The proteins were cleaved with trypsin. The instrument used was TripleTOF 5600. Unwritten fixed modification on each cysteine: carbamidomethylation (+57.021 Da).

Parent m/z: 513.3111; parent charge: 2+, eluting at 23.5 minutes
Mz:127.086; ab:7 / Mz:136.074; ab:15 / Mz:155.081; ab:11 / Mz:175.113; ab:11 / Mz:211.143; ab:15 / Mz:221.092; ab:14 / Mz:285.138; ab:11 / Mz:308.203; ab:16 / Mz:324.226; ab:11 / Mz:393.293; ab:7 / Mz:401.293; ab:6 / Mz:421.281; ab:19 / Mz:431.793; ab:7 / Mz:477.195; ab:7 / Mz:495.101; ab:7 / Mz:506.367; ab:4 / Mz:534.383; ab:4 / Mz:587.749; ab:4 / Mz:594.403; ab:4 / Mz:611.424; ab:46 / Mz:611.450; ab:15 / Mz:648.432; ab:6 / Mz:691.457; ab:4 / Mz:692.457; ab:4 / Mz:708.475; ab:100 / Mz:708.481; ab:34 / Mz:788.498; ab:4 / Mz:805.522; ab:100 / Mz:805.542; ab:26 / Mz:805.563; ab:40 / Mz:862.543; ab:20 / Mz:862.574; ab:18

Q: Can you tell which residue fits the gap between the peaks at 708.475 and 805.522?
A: Here the gap is 97.047, a match for proline (P) with its residue mass of 97.053.

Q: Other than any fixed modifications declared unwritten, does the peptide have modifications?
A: No modification to report.

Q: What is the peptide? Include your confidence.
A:
1. YGPPPLLLR	very high

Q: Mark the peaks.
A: GP-CO internal 127.086, imm Y 136.074, GP internal 155.081, PL internal 211.143, b2 221.092, PLL internal 324.226, y3 401.293, PPLL internal 421.281, y5-NH3 594.403, y5 611.424, y6-NH3 691.457, y6 708.475, y7-NH3 788.498, y7 805.522, y8 862.543